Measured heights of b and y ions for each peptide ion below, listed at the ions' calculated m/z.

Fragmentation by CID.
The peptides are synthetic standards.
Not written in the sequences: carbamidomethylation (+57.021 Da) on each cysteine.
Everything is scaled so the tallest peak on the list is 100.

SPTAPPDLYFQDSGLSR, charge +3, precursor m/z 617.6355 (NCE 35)
m/z 175.119: 2 <y1>
m/z 185.092: 3 <b2>
m/z 260.148: 2 <y5^2>
m/z 262.151: 22 <y2>
m/z 286.140: 2 <b3>
m/z 317.661: 4 <y6^2>
m/z 357.177: 16 <b4>
m/z 375.235: 10 <y3>
m/z 381.691: 21 <y7^2>
m/z 432.257: 41 <y4>
m/z 454.230: 6 <b5>
m/z 455.225: 67 <y8^2>
m/z 519.289: 52 <y5>
m/z 536.757: 43 <y9^2>
m/z 551.282: 5 <b6>
m/z 593.299: 10 <y10^2>
m/z 634.315: 100 <y6>
m/z 650.812: 2 <y11^2>
m/z 699.338: 8 <y12^2>
m/z 747.865: 81 <y13^2>
m/z 762.374: 85 <y7>
m/z 779.393: 33 <b8>
m/z 783.383: 3 <y14^2>
m/z 833.907: 11 <y15^2>
m/z 909.442: 37 <y8>
m/z 942.457: 65 <b9>
m/z 1072.506: 6 <y9>
m/z 1089.525: 12 <b10>
m/z 1217.584: 1 <b11>

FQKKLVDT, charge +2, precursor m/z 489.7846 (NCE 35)
m/z 235.092: 12 <y2>
m/z 276.134: 26 <b2>
m/z 334.161: 2 <y3>
m/z 372.742: 9 <b6^2>
m/z 404.229: 2 <b3>
m/z 416.250: 14 <y7^2>
m/z 430.255: 100 <b7^2>
m/z 447.245: 2 <y4>
m/z 532.324: 2 <b4>
m/z 575.340: 13 <y5>
m/z 645.408: 7 <b5>
m/z 703.435: 48 <y6>
m/z 744.477: 24 <b6>
m/z 859.504: 4 <b7>

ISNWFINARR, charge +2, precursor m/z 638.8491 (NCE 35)
m/z 201.123: 2 <b2>
m/z 315.166: 7 <b3>
m/z 331.220: 2 <y2>
m/z 388.730: 8 <y6^2>
m/z 402.257: 3 <y3>
m/z 481.770: 19 <y7^2>
m/z 501.246: 9 <b4>
m/z 516.300: 9 <y4>
m/z 538.791: 23 <y8^2>
m/z 551.793: 3 <b9^2>
m/z 582.307: 27 <y9^2>
m/z 629.384: 100 <y5>
m/z 648.314: 5 <b5>
m/z 761.398: 8 <b6>
m/z 776.453: 12 <y6>
m/z 946.478: 8 <b8>
m/z 962.532: 2 <y7>
m/z 1076.575: 2 <y8>
m/z 1102.579: 43 <b9>

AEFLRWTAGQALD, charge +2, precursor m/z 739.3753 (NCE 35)
m/z 247.129: 4 <y2>
m/z 318.166: 10 <y3>
m/z 348.155: 3 <b3>
m/z 446.225: 3 <y4>
m/z 461.239: 3 <b4>
m/z 488.256: 4 <b8^2>
m/z 503.246: 15 <y5>
m/z 509.259: 6 <y9^2>
m/z 516.767: 3 <b9^2>
m/z 565.801: 9 <y10^2>
m/z 574.283: 22 <y6>
m/z 580.796: 41 <b10^2>
m/z 616.315: 100 <b11^2>
m/z 617.341: 57 <b5>
m/z 639.336: 19 <y11^2>
m/z 672.857: 93 <b12^2>
m/z 675.331: 16 <y7>
m/z 703.857: 19 <y12^2>
m/z 803.420: 16 <b6>
m/z 861.410: 16 <y8>
m/z 904.468: 46 <b7>
m/z 975.505: 40 <b8>
m/z 1017.511: 9 <y9>
m/z 1032.526: 10 <b9>
m/z 1130.595: 3 <y10>
m/z 1160.585: 49 <b10>
m/z 1231.622: 22 <b11>

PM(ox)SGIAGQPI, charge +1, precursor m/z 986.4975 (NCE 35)
m/z 332.127: 1 <b3>
m/z 389.149: 1 <b4>
m/z 502.233: 10 <b5>
m/z 573.270: 8 <b6>
m/z 598.356: 1 <y6>
m/z 630.292: 3 <b7>
m/z 742.409: 4 <y8>
m/z 758.350: 100 <b8>
m/z 855.403: 5 <b9>

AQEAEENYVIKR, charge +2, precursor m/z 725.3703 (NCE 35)
m/z 303.214: 52 <y2>
m/z 329.146: 24 <b3>
m/z 400.183: 14 <b4>
m/z 416.298: 45 <y3>
m/z 461.261: 7 <y7^2>
m/z 515.366: 88 <y4>
m/z 525.783: 5 <y8^2>
m/z 529.225: 19 <b5>
m/z 561.301: 62 <y9^2>
m/z 625.822: 67 <y10^2>
m/z 638.314: 7 <b11^2>
m/z 658.268: 19 <b6>
m/z 678.430: 33 <y5>
m/z 689.852: 29 <y11^2>
m/z 772.311: 7 <b7>
m/z 792.473: 88 <y6>
m/z 921.515: 100 <y7>
m/z 935.374: 21 <b8>
m/z 1034.443: 29 <b9>
m/z 1050.558: 93 <y8>
m/z 1121.595: 86 <y9>
m/z 1147.527: 24 <b10>
m/z 1250.638: 88 <y10>
m/z 1275.622: 19 <b11>

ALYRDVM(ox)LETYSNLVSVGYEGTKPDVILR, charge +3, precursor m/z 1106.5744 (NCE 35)
m/z 401.287: 5 <y3>
m/z 499.803: 11 <y9^2>
m/z 500.355: 47 <y4>
m/z 564.325: 5 <y10^2>
m/z 604.803: 11 <b10^2>
m/z 619.320: 11 <b5>
m/z 645.856: 16 <y11^2>
m/z 674.367: 32 <y12^2>
m/z 712.435: 89 <y6>
m/z 718.388: 16 <b6>
m/z 723.901: 11 <y13^2>
m/z 729.850: 16 <b12^2>
m/z 767.417: 37 <y14^2>
m/z 786.872: 11 <b13^2>
m/z 816.951: 11 <y15^2>
m/z 840.530: 26 <y7>
m/z 843.414: 79 <b14^2>
m/z 865.424: 21 <b7>
m/z 873.493: 11 <y16^2>
m/z 892.948: 5 <b15^2>
m/z 930.515: 11 <y17^2>
m/z 936.464: 11 <b16^2>
m/z 941.578: 16 <y8>
m/z 974.031: 16 <y18^2>
m/z 978.508: 21 <b8>
m/z 985.998: 16 <b17^2>
m/z 998.599: 79 <y9>
m/z 1014.509: 11 <b18^2>
m/z 1055.563: 16 <y19^2>
m/z 1096.041: 11 <b19^2>
m/z 1127.642: 42 <y10>
m/z 1160.562: 11 <b20^2>
m/z 1170.608: 11 <y21^2>
m/z 1208.598: 21 <b10>
m/z 1227.150: 5 <y22^2>
m/z 1290.705: 32 <y11>
m/z 1300.667: 5 <y23^2>
m/z 1303.644: 5 <b23^2>
m/z 1347.727: 100 <y12>
m/z 1350.202: 16 <y24^2>
m/z 1371.661: 26 <b11>
m/z 1409.684: 42 <b25^2>
m/z 1446.795: 21 <y13>
m/z 1458.693: 11 <b12>
m/z 1459.218: 16 <b26^2>
m/z 1515.760: 11 <b27^2>
m/z 1533.827: 63 <y14>
m/z 1572.736: 16 <b13>
m/z 1632.896: 16 <y15>
m/z 1685.820: 5 <b14>
m/z 1784.889: 16 <b15>
m/z 1970.989: 11 <b17>

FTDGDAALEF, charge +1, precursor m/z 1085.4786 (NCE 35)
m/z 479.250: 2 <y4>
m/z 536.199: 9 <b5>
m/z 550.287: 5 <y5>
m/z 607.236: 10 <b6>
m/z 665.314: 2 <y6>
m/z 678.273: 15 <b7>
m/z 722.336: 6 <y7>
m/z 791.357: 33 <b8>
m/z 837.362: 2 <y8>
m/z 920.400: 100 <b9>
m/z 938.410: 6 <y9>

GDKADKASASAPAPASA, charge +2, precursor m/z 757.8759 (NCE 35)
m/z 345.177: 59 <y4>
m/z 372.188: 3 <b4>
m/z 416.214: 4 <y5>
m/z 487.215: 10 <b5>
m/z 513.267: 60 <y6>
m/z 550.273: 3 <b12^2>
m/z 584.304: 30 <y7>
m/z 585.791: 13 <b13^2>
m/z 607.804: 1 <y14^2>
m/z 615.310: 10 <b6>
m/z 634.318: 6 <b14^2>
m/z 669.836: 25 <b15^2>
m/z 671.336: 29 <y8>
m/z 686.347: 12 <b7>
m/z 713.352: 53 <b16^2>
m/z 742.373: 6 <y9>
m/z 773.379: 9 <b8>
m/z 829.405: 10 <y10>
m/z 844.416: 23 <b9>
m/z 900.442: 7 <y11>
m/z 931.448: 29 <b10>
m/z 1002.485: 100 <b11>
m/z 1028.537: 11 <y12>
m/z 1099.538: 6 <b12>
m/z 1143.564: 6 <y13>
m/z 1170.575: 96 <b13>
m/z 1214.601: 7 <y14>